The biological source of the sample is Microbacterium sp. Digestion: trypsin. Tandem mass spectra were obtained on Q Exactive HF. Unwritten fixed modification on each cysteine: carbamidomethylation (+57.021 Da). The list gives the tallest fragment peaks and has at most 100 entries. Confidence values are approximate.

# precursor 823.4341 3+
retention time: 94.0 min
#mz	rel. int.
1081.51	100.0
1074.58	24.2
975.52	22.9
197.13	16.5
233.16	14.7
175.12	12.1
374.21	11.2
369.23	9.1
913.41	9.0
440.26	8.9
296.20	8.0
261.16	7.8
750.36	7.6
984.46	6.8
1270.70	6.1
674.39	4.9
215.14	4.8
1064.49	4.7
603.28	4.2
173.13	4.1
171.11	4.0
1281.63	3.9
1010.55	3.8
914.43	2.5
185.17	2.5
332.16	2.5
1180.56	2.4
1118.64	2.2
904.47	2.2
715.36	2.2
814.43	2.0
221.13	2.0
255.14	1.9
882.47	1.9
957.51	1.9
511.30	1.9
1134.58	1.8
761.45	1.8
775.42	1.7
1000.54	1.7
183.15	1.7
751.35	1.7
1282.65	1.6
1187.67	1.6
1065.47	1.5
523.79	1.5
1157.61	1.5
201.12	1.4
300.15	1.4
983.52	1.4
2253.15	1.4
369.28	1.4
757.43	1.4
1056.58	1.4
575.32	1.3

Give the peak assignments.
175.12 [y1+], 374.21 [y3+], 603.28 [y5+], 750.36 [y6+], 913.41 [y7+], 984.46 [y8+], 1081.51 [y9+], 1180.56 [y10+], 1281.63 [y11+], 261.16 [b2+], 575.32 [b5+], 674.39 [b6+], 904.47 [b8+], 975.52 [b9+], 1074.58 [b10+], 1187.67 [b11+], 1064.49 [y9-NH3+], 757.43 [b7-H2O+], 957.51 [b9-H2O+], 1056.58 [b10-H2O+], 1270.70 [b12-H2O+], 233.16 [a2+], 171.11 [internal-LG], 173.13 [internal-VT-CO], 197.13 [internal-VP], 201.12 [internal-VT], 215.14 [internal-IT], 300.15 [internal-LGE], 332.16 [internal-PAY]

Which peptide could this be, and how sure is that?
FLGEKVTEAVITVPAYFNDAQR
Conf.: 0.99